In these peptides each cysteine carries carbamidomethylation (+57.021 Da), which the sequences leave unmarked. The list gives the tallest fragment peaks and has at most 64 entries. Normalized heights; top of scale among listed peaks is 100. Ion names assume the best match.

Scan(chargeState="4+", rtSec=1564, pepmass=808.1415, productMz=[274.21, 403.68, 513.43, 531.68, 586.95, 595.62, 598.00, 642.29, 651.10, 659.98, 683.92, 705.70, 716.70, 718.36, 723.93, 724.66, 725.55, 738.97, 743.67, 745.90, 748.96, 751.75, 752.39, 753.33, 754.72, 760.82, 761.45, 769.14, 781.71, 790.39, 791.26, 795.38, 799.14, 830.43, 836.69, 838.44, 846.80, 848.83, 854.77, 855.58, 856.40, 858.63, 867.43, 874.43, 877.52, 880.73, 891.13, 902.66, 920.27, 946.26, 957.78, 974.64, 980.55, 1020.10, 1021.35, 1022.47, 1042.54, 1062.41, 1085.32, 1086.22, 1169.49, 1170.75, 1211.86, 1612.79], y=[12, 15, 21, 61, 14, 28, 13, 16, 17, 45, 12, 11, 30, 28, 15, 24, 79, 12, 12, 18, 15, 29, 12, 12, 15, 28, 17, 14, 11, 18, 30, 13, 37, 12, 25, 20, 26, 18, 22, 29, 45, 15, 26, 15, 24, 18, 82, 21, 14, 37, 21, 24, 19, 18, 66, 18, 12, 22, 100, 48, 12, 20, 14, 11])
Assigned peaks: no assignments
Suggested sequence: unassigned

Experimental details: The sample under study is from Homo sapiens. Sample conditions: strain: HEK293T; material: Flag-immunopurified G6PD from cells; genotype: G6PD site-specific acetyl-lysine K89; extract: in-gel trypsin digest of G6PD band. Protein cleavage by trypsin. Run on LTQ Orbitrap, fragmented with CID. MS2 resolution: low (0.5 m/z tolerance).